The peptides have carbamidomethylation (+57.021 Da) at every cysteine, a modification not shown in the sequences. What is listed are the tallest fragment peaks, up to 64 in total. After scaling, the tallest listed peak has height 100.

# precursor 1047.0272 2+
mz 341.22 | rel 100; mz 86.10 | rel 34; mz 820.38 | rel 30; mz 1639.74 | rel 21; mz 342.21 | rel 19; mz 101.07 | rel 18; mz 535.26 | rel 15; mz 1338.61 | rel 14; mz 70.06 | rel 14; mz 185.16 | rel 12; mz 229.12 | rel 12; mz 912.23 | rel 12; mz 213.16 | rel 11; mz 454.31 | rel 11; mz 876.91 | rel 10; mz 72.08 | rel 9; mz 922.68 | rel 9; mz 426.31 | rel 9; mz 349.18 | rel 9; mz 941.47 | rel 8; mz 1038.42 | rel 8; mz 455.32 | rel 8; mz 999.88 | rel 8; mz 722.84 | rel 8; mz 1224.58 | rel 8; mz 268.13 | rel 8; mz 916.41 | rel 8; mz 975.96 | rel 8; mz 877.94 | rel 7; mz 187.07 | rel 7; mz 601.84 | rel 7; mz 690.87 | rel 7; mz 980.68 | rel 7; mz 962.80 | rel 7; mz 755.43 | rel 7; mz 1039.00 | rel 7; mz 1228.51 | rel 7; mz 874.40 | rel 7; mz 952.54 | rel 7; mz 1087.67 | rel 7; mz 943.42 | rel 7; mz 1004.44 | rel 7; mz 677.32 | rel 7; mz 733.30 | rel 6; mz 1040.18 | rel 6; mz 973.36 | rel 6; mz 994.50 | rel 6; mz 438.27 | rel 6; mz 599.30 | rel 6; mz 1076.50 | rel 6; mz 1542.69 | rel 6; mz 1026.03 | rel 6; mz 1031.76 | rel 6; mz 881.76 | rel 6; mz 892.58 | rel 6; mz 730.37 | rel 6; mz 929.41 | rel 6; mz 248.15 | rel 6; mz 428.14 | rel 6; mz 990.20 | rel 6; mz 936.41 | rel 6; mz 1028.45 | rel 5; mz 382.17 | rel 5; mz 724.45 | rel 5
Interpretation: VIQIPGFDFANEQVWSSR
Reliability: 90%
Mods: none
Mass error: +1.0 ppm
Share of listed intensity explained: 51%
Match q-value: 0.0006
Protein: Dihydrolipoyl dehydrogenase (pdhD, I3R8Q9)
Location: 153-170
Taxon: Haloferax mediterranei
Peak assignments: 70.06 = P immonium; 72.08 = V immonium; 86.10 = L/I immonium; 101.07 = Q immonium; 185.16 = a2; 213.16 = b2; 341.22 = b3; 349.18 = y3; 426.31 = a4; 454.31 = b4; 535.26 = y4; 755.43 = b7; 820.38 = y14^2; 874.40 = y7-NH3; 876.91 = y15^2; 1076.50 = y9; 1338.61 = y11; 1542.69 = y13; 1639.74 = y14

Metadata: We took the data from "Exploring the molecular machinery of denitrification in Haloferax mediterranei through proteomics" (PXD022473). Sample source (organism): Haloferax mediterranei ATCC 33500. Conditions of this sample: strain: R-4 (ATCC 33500); material: membrane fraction (detergent micelles); genotype: wild type; treatment: anaerobic with 50 mM nitrate (denitrifying); time: 6 days anaerobic incubation; medium: 20% salt water with 0.5% yeast extract; extract: Triton X-100 solubilised membrane proteins; method: reversed-phase peptide LC, positive ESI QTOF, Auto MS/MS. Proteolysis was carried out with trypsin. The peptide ions were fragmented by CID.